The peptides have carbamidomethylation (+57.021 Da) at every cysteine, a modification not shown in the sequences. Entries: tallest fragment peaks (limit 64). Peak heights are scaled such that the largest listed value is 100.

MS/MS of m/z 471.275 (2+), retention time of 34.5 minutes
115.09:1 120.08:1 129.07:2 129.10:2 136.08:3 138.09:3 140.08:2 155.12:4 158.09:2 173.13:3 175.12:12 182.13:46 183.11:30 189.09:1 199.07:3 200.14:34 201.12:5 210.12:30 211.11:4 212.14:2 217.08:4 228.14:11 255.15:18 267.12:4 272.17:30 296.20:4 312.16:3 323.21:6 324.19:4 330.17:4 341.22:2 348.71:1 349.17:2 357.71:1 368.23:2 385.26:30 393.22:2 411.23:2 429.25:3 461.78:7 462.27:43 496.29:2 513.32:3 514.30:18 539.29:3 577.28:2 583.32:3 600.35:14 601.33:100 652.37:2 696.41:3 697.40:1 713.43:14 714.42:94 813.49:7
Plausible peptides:
#1 QVISQ(+0.98)LPR 99%
Modified residues: deamidation on Q5
Matched intensity: 81%
Protein: Inositol polyphosphate 5-phosphatase OCRL (OCRL, Q01968)
Order not shown by the fragments: none
Peak labels: 158.09 y1-17, 173.13 internal-IS-28, 175.12 y1, 183.11 internal-IS-18, 189.09 internal-SQ(+0.98)-28, 199.07 internal-SQ(+0.98)-18, 200.14 a2, 201.12 internal-IS, 210.12 b2-18, 211.11 b2-17, 217.08 internal-SQ(+0.98), 228.14 b2, 255.15 y2-17, 272.17 y2, 312.16 internal-ISQ(+0.98)-18, 323.21 b3-18, 324.19 b3-17, 330.17 internal-ISQ(+0.98), 341.22 b3, 348.71 y6-18(2+), 357.71 y6(2+), 368.23 y3-17, 385.26 y3, 411.23 b4-17, 462.27 parent-18(2+), 496.29 y4-18, 514.30 y4, 539.29 b5-18, 583.32 y5-18, 601.33 y5, 652.37 b6-18, 696.41 y6-18, 714.42 y6, 813.49 y7

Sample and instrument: Biological source: Homo sapiens. The peptides come from proteins digested with trypsin. MS/MS fragmentation: HCD.